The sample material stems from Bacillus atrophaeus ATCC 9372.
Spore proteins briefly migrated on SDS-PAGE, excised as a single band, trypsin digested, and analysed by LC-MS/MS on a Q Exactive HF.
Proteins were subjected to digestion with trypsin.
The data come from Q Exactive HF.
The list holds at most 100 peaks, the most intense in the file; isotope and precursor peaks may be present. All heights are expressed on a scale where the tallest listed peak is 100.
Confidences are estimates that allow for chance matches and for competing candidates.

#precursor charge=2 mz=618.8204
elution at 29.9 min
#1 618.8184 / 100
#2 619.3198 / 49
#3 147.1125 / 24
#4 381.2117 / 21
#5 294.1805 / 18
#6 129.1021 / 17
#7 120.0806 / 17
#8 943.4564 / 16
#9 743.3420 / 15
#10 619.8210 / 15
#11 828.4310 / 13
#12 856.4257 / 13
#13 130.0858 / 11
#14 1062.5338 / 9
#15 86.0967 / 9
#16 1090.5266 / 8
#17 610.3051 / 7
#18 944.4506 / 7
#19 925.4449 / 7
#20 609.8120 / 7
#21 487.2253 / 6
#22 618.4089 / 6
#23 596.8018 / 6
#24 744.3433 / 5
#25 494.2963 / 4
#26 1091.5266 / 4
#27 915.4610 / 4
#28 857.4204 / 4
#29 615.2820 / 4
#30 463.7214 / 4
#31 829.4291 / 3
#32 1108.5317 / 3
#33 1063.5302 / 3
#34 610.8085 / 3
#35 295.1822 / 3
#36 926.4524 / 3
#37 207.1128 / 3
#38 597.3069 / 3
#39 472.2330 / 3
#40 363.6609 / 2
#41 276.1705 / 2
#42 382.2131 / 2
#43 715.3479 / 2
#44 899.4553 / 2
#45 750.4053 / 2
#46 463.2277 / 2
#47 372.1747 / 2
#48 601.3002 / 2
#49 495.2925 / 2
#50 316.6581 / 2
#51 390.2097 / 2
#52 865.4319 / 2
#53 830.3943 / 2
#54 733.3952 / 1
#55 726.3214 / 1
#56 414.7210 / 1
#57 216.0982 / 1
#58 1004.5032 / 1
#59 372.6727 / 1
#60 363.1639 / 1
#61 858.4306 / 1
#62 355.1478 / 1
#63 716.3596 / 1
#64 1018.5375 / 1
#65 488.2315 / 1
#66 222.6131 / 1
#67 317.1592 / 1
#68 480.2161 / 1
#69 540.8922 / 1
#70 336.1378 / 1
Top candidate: TNRDQQISFK
Reliability: firm, 99%
Other possibilities: none
Mods: none; Chemical formula: C52H85N17O18; Calculated mass: 1235.6258 Da; Cleavages seen: 8 of 9; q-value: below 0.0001; From protein: Inner spore coat protein (BATR1942_18400, A0ABM5M311); Location: 116-125
Fragment assignments:
147.1125	y1
294.1805	y2
381.2117	y3
494.2963	y4
865.4319	y7
216.0982	b2
487.2253	b4
615.2820	b5
743.3420	b6
372.1747	b6^2+
856.4257	b7
943.4564	b8
472.2330	b8^2+
1090.5266	b9
129.1021	y1-H2O
130.0858	y1-NH3
276.1705	y2-H2O
726.3214	b6-NH3
363.6609	b6-NH3^2+
925.4449	b8-H2O
463.2277	b8-H2O^2+
463.7214	b8-NH3^2+
715.3479	a6
828.4310	a7
915.4610	a8
1062.5338	a9
609.8120	p-H2O^2+
610.3051	p-NH3^2+
618.8184	p^2+
86.0967	imm L/I
120.0806	imm F
295.1822	y2 13C
372.6727	b6^2+ 13C
382.2131	y3 13C
488.2315	b4 13C
610.8085	p-NH3^2+ 13C
619.3198	p^2+ 13C
619.8210	p^2+ 13C2
744.3433	b6 13C
829.4291	a7 13C
926.4524	b8-H2O 13C
1063.5302	a9 13C
1091.5266	b9 13C